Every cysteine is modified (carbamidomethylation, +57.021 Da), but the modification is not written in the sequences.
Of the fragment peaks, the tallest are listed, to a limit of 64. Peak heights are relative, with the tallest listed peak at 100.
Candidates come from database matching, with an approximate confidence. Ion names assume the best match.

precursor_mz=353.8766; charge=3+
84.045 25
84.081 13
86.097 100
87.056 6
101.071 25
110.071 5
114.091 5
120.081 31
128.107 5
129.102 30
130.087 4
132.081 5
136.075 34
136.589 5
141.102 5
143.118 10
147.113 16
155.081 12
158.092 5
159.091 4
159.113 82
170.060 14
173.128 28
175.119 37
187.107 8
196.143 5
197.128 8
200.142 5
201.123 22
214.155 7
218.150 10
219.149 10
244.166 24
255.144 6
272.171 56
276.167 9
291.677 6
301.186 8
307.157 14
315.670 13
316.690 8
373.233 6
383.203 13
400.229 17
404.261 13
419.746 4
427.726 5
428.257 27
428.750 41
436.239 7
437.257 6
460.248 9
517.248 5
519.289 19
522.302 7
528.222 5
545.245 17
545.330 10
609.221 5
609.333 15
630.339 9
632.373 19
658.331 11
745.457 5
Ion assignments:
mz,ion
175.119,y1
276.167,y2
404.261,y3
519.289,y4
632.373,y5
316.690,y5++
745.457,y6
373.233,y6++
437.257,y7++
187.107,b2
158.092,y1-NH3
428.750,y7-NH3++
159.113,a2
84.045,Q-NH3 immonium
84.081,K-NH3 immonium
86.097,L/I immonium
101.071,Q immonium
Ranked matches:
1. SVQLLDKTR, probability 99%
Formula: C45H82N14O15 | Calculated monoisotopic mass: 1058.6084 Da | Mass error: -0.4 ppm | Cleavages seen: 7 of 8 | Order taken from the database: S1-V2

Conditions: The enzyme used for digestion was trypsin.